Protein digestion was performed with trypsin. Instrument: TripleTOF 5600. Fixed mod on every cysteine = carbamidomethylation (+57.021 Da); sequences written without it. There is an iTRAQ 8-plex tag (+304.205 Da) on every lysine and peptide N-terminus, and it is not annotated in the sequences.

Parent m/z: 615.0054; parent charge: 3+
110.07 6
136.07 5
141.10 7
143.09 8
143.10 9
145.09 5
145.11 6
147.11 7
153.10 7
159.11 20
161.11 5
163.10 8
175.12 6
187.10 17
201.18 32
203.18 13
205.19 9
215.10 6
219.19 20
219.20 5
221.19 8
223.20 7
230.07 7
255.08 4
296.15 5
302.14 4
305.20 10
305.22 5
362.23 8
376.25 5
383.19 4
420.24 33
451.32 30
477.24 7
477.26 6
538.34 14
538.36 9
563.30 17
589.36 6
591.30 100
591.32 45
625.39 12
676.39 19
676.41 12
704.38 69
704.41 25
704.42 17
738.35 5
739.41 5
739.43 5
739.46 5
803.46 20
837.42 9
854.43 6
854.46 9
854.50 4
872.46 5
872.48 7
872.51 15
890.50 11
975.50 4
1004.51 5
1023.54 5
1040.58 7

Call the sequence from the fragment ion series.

Given a precursor m/z of 615.0054 and a charge of 3+, the neutral mass equals 1841.994 Da.

The y ions, taken from the C-terminus, build up from water plus a proton (19.018):
y1 451.32: +432.30 = K(+304.21)
y3 625.39: +174.07 = a gap consistent with S + S
y4 739.43: +114.04 = N
y5 854.46: +115.03 = D
Mass difference, last y ion to MH+: 988.54 = a gap, left open

The b series goes from the N-terminus, and its starting value is a proton (1.007):
b1 420.24: +419.23 = D with the terminal +304.21
b2 477.26: +57.02 = G
b3 591.30: +114.04 = N
b4 704.38: +113.08 = L/I
b5 803.46: +99.08 = V
b6 890.50: +87.04 = S

Given the precursor mass, the b ion at 890.50 and the y ion at 854.46 break bonds that are 99.05 apart: V

Together the steps give DGNLVSVDN<174.07>K, with each open stretch written as its mass. L = Leu or Ile.

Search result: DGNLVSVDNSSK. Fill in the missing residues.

Gap 174.07 -> SS (174.064)
The whole peptide comes to 1841.994 Da, against 1841.994 measured.

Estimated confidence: 99%
Identified fragments: 591.30 -> b(3); 704.38 -> b(4); 420.24 -> b(1); 451.32 -> y(1); 803.46 -> b(5); 676.39 -> a(4); 563.30 -> a(3); 625.39 -> y(3); 890.50 -> b(6); 854.46 -> y(5); 837.42 -> y(5)-NH3; 872.48 -> b(6)-H2O; 477.26 -> b(2); 1023.54 -> y(7)-NH3; 739.43 -> y(4)